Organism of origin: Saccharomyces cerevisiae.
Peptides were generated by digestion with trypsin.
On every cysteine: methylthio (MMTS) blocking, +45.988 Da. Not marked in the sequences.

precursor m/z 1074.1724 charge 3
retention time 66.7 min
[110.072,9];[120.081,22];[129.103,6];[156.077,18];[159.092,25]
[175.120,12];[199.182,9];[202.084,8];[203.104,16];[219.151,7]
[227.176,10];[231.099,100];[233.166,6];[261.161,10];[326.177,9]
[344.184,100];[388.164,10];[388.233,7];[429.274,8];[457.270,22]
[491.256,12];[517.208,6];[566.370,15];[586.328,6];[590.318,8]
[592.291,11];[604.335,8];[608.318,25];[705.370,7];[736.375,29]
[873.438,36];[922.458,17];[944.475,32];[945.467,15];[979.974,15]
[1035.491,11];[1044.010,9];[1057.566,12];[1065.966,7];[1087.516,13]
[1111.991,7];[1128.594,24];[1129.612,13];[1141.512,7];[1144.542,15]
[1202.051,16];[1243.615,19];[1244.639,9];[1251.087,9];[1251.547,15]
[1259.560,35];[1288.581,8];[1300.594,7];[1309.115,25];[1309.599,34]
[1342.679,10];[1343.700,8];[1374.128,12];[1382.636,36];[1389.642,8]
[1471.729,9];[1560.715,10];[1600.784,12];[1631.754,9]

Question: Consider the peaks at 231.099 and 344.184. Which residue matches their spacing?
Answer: The observed gap, 113.085, agrees with the residue mass of leucine or isoleucine (L/I), 113.084.

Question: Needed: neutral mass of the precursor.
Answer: Applying (m/z − 1.00728) × 3 yields 3219.495 Da.

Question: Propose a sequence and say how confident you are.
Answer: TELIFVDDNSQDGSVEEVDALAHQGYNVR
How sure: 99%
Other contenders: none

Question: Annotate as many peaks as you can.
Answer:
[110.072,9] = Imm-H;[120.081,22] = Imm-F;[129.103,6] = unknown;[156.077,18] = unknown;[159.092,25] = unknown
[175.120,12] = y1;[199.182,9] = int LI-CO;[202.084,8] = int NS;[203.104,16] = a2;[219.151,7] = unknown
[227.176,10] = int LI;[231.099,100] = b2;[233.166,6] = int IF-CO;[261.161,10] = int IF;[326.177,9] = b3-H2O
[344.184,100] = b3;[388.164,10] = unknown;[388.233,7] = y3;[429.274,8] = a4;[457.270,22] = b4
[491.256,12] = unknown;[517.208,6] = unknown;[566.370,15] = unknown;[586.328,6] = b5-H2O;[590.318,8] = unknown
[592.291,11] = unknown;[604.335,8] = b5;[608.318,25] = y5;[705.370,7] = unknown;[736.375,29] = y6
[873.438,36] = y7;[922.458,17] = y17^2;[944.475,32] = y8;[945.467,15] = unknown;[979.974,15] = y18^2
[1035.491,11] = y19-NH3^2;[1044.010,9] = y19^2;[1057.566,12] = y9;[1065.966,7] = unknown;[1087.516,13] = y20^2
[1111.991,7] = unknown;[1128.594,24] = y10;[1129.612,13] = unknown;[1141.512,7] = unknown;[1144.542,15] = y21^2
[1202.051,16] = y22^2;[1243.615,19] = y11;[1244.639,9] = unknown;[1251.087,9] = unknown;[1251.547,15] = unknown
[1259.560,35] = y23^2;[1288.581,8] = unknown;[1300.594,7] = y24-NH3^2;[1309.115,25] = y24^2;[1309.599,34] = unknown
[1342.679,10] = y12;[1343.700,8] = unknown;[1374.128,12] = y25-NH3^2;[1382.636,36] = y25^2;[1389.642,8] = unknown
[1471.729,9] = y13;[1560.715,10] = unknown;[1600.784,12] = y14;[1631.754,9] = unknown

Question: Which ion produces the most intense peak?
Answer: The peak at m/z 231.099 is assigned to b2, which represents the first 2 residues (TE), charge 1+.

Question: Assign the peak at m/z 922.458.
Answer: The peak at m/z 922.458 is y17^2: the last 17 residues (GSVEEVDALAHQGYNVR), charge 2+.

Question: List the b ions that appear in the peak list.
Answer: b2, b3, b4 and b5.